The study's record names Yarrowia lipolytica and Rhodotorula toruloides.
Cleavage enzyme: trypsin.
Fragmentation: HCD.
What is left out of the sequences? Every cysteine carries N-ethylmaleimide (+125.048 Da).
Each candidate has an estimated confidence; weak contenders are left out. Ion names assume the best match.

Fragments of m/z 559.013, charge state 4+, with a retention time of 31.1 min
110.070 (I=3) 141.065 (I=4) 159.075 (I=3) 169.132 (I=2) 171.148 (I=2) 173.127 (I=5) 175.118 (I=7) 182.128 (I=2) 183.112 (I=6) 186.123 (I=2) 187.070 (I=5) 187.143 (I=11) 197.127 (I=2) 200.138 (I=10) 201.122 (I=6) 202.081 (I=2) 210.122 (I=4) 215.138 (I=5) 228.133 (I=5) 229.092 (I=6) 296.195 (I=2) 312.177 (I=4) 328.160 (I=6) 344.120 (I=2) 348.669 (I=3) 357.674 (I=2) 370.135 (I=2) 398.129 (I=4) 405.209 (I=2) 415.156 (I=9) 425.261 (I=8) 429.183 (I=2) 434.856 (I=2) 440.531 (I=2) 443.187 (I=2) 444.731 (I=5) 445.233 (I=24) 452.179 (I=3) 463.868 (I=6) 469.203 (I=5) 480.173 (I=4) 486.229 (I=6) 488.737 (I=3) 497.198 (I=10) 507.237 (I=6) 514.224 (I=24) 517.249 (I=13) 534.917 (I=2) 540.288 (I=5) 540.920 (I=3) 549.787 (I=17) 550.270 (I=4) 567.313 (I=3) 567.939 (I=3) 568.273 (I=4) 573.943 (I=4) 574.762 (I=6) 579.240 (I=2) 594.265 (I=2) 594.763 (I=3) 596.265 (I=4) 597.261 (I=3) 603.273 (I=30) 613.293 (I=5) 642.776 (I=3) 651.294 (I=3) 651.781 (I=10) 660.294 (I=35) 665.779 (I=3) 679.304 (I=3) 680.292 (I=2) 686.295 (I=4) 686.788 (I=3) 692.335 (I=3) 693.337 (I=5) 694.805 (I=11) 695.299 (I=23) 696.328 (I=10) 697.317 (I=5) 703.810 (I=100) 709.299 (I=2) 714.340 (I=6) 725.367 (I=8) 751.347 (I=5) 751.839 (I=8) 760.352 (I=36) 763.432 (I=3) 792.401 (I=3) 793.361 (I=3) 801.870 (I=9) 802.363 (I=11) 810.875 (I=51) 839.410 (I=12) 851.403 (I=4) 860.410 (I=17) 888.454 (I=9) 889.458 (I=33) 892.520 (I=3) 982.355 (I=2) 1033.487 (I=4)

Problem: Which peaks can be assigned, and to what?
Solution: y1 (175.118); y2 (312.177); y3 (425.261); y4 (540.288); y6 (725.367); y7 (839.410); y8++ (488.737); y9 (1033.487); y9++ (517.249); y10++ (574.762); y11++ (603.273); y12++ (660.294); y12+++ (440.531); y13++ (703.810); y14++ (760.352); y14+++ (507.237); y15++ (810.875); y15+++ (540.920); y16++ (860.410); y16+++ (573.943); b2 (187.070); b4 (415.156); b5 (514.224); b6 (613.293); b7 (714.340); y11-H2O++ (594.265); y11-NH3++ (594.763); y12-H2O++ (651.294); y12-NH3++ (651.781); y13-H2O++ (694.805); y13-NH3++ (695.299); y14-H2O++ (751.347); y14-NH3++ (751.839); y15-H2O++ (801.870); y15-NH3++ (802.363); y16-H2O++ (851.403); b4-NH3 (398.129); b5-NH3 (497.198); b6-NH3 (596.265); b7-H2O (696.328); b7-NH3 (697.317); a2 (159.075); a5 (486.229); int VT-CO (173.127); int VT-H2O (183.112); int TL-CO (187.143); int TL-H2O (197.127); int VT (201.122); int SN (202.081); int TL (215.138); int NN (229.092); int NNV (328.160); int DNN (344.120); int DNNV (443.187); imm. H (110.070)

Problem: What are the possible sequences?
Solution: ADNNVVTLSNGDGHNGQDLHR (confident, 99%)

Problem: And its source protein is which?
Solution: RHTO0S09e00342g1_1 (RHTO0S_09e00342g, A0A061B2I6, Rhodotorula toruloides), residues 16 to 36; it is shared, with other genes numbering 1.